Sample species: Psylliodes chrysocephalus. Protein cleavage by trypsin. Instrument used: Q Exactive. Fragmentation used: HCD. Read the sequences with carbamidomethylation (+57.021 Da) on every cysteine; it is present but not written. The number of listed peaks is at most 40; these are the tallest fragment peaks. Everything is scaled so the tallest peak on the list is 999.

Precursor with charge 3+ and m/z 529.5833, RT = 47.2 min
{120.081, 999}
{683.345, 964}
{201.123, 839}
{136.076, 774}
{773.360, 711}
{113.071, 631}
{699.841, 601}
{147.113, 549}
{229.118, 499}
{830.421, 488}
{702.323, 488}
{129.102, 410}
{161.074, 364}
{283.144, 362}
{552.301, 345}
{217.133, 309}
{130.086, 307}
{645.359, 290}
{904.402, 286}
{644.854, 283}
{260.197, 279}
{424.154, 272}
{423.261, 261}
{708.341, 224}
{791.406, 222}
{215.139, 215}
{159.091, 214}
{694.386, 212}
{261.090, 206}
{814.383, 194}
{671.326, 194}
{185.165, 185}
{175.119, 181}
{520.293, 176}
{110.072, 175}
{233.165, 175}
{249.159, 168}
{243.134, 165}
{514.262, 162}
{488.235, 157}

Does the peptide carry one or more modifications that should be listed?
No modifications to list.

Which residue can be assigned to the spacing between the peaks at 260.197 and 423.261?
Observed 163.064, residue mass 163.063, matched to tyrosine (Y).

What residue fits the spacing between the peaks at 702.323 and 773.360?
It works out to 71.037, which fits alanine (A) (residue mass 71.037).

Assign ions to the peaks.
683.345: y5, 136.076: imm Y, 773.360: b7, 699.841: y11++, 147.113: y1, 702.323: b6, 129.102: y1-H2O, 161.074: a2, 552.301: y4, 130.086: y1-NH3, 904.402: b8, 260.197: y2, 424.154: int. MEY, 423.261: y3, 261.090: int. ME, 814.383: y6, 514.262: int. LRED

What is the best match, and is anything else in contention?
GMLREDAMMEYLK (confidence 99%)

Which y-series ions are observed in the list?
y1, y2, y3, y4, y5, y6 and y11.

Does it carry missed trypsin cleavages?
Number missed: 1, directly after R4.

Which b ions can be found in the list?
b6, b7 and b8.

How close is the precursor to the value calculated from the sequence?
-1.4 ppm, based on a calculated m/z of 529.5840.